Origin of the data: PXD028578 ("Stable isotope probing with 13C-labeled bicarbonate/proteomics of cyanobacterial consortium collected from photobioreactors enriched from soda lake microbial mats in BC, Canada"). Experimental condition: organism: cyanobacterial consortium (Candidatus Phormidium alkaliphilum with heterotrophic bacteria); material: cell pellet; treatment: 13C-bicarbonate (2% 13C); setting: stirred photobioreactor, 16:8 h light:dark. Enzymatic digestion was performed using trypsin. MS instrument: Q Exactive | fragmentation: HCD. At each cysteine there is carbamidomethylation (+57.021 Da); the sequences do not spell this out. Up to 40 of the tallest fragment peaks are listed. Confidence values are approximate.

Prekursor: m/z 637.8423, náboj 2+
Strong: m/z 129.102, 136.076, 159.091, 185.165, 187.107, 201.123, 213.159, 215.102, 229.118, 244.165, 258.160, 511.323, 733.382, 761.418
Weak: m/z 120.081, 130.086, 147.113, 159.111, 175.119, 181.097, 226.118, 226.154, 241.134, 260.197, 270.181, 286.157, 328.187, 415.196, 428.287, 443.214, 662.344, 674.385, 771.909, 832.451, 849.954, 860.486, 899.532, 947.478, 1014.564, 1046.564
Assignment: unassigned
Observed mass: 1273.670 Da